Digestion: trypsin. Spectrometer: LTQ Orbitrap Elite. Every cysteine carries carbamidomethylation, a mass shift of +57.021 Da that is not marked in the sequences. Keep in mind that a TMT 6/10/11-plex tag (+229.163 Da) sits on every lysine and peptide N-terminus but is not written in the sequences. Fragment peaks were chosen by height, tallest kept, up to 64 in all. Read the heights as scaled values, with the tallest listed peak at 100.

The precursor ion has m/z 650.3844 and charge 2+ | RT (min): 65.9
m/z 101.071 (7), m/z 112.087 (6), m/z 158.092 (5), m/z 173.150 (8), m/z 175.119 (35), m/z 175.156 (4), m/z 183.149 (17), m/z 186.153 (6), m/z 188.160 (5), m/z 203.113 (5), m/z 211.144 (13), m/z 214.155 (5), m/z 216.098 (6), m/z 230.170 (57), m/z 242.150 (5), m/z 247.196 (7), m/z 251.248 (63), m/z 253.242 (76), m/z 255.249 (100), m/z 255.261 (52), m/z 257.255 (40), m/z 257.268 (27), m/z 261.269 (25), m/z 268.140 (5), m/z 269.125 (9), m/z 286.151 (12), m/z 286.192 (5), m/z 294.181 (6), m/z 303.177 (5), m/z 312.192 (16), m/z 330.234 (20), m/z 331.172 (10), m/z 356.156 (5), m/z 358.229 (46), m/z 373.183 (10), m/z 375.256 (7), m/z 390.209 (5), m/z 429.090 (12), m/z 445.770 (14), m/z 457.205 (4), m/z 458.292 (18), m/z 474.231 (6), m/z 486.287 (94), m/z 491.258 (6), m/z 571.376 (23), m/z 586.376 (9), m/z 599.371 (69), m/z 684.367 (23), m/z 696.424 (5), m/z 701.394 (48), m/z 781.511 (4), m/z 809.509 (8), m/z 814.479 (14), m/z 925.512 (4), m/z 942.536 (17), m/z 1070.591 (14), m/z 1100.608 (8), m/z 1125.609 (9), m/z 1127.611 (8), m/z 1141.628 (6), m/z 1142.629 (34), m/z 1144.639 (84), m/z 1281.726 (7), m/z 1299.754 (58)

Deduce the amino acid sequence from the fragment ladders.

Given a precursor m/z of 650.3844 and a charge of 2+, the neutral mass equals 1298.754 Da.

y series read C-terminus first; origin at water plus a proton (19.018):
y1 175.119: +156.101 = R
y2 303.177: +128.058 = Q
y3 390.209: +87.032 = S
y4 491.258: +101.049 = T
y6 701.394: +210.136 = a gap consistent with L/I + P
y7 814.479: +113.085 = L/I
y8 942.536: +128.057 = Q
From the last y ion up to MH+: 357.23 = Q with the terminal +229.16

Start at 1.007 (a proton) and follow the b series from the N-terminus:
b1 358.229: +357.222 = Q with the terminal +229.16
b2 486.287: +128.058 = Q
b3 599.371: +113.084 = L/I
b4 696.424: +97.053 = P
b5 809.509: +113.085 = L/I

Match: QQIPITSQR, calculated mass 1298.751 Da. Note that the steps do not separate L from I.

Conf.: 99%
Ion assignments: y_1 at 175.12; y_2 at 303.18; y_3 at 390.21; y_4 at 491.26; y_6 at 701.39; y_7 at 814.48; y_8 at 942.54; b_1 at 358.23; b_2 at 486.29; b_3 at 599.37; b_4 at 696.42; b_5 at 809.51; y_1-NH3 at 158.09; y_2-NH3 at 286.15; y_3-NH3 at 373.18; y_4-NH3 at 474.23; y_6-NH3 at 684.37; y_8-NH3 at 925.51; a_1 at 330.23; a_2 at 458.29; a_3 at 571.38; a_5 at 781.51; parent at 1299.75; int(PIT-H2O) at 294.18; int(PIT) at 312.19; immonium Q at 101.07; immonium R-NH3 at 112.09; tag ion at 230.17